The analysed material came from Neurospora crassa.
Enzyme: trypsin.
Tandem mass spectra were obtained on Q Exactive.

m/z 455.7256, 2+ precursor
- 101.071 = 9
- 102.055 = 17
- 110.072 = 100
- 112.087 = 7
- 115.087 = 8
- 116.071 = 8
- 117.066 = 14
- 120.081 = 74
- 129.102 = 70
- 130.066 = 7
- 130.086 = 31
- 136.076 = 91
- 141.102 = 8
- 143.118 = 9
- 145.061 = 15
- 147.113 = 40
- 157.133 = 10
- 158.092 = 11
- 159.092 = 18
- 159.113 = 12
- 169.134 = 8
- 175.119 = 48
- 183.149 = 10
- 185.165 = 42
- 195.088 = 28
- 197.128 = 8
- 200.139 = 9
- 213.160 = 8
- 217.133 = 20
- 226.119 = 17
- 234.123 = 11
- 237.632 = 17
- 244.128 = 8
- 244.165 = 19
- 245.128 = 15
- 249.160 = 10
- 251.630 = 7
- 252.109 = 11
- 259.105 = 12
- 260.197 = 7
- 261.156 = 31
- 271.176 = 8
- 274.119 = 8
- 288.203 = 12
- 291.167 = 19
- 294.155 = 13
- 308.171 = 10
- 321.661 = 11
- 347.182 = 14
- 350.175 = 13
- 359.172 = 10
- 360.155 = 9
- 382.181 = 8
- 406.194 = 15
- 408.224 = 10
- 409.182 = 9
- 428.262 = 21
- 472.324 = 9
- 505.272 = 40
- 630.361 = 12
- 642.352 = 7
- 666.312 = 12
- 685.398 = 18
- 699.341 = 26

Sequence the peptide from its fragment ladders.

A precursor at m/z 455.7256 with charge 2+ means a neutral mass of 909.437 Da.

y series, C-terminal residue first, counted from water plus a proton (19.018):
y1 147.113: +128.095 = K
y2 261.156: +114.043 = N
y3 408.224: +147.068 = F
y4 505.272: +97.048 = P
Taking the last y ion from MH+ leaves 405.17 = unidentified residues

Series: b; read from: N-terminus; start: a proton (1.007):
b2 145.061: +144.054 = tentatively G + S, order unknown
b3 259.105: +114.044 = N

Between the cleavages of b 259.105 and y 505.272, by the precursor mass: 147.07 = F

Putting the steps together: {144.054}NFPFNK. This is not a full sequence.

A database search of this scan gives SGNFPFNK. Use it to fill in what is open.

Gap 144.054 -> SG (144.053)
The whole peptide comes to 909.434 Da, against 909.437 measured.

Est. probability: 99%
Peak identities: 117.07 a2, 120.08 immonium F, 129.10 y1-H2O, 130.09 y1-NH3, 145.06 b2, 147.11 y1, 244.13 y2-NH3, 259.11 b3, 261.16 y2, 359.17 internal NFP, 408.22 y3, 505.27 y4